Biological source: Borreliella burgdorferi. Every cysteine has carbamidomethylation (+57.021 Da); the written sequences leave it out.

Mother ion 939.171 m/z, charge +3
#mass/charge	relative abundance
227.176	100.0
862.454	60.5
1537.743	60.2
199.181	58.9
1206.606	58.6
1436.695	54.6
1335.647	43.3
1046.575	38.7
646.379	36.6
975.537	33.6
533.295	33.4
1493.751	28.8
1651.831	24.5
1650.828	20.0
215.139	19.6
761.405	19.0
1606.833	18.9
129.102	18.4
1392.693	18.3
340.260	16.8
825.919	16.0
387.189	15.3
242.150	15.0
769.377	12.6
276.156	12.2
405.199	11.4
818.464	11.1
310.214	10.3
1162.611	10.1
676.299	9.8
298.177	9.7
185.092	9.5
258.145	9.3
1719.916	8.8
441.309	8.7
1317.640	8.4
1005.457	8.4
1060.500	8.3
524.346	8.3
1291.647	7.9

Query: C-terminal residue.
The residue is lysine (K).

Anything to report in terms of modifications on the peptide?
Yes. Present: acetylation on the N-terminus.

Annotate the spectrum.
y(1)-H2O at 129.102, int. LL-CO at 199.181, int. LT at 215.139, int. LL at 227.176, int. LQ at 242.150, y(2)-H2O at 258.145, y(2) at 276.156, int. LLL at 340.260, y(3)-H2O at 387.189, y(3) at 405.199, int. LLLT at 441.309, y(4) at 533.295, y(5) at 646.379, y(6) at 761.405, y(13)²⁺ at 769.377, y(14)²⁺ at 825.919, y(7) at 862.454, y(8) at 975.537, y(9) at 1046.575, y(10) at 1206.606, y(11)-H2O at 1317.640, y(11) at 1335.647, y(12) at 1436.695, y(13) at 1537.743, y(14) at 1650.828, y(14) M+1 at 1651.831

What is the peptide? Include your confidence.
1. [Acetyl]-ALQNAASIAGLLLTTECAITDIKEEK | 0.90

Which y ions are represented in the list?
y2, y3, y4, y5, y6, y7, y8, y9, y10, y11, y12, y13 and y14.

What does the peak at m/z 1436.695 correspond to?
That peak, m/z 1436.695, is y(12): the last 12 residues (TECAITDIKEEK), charge 1+.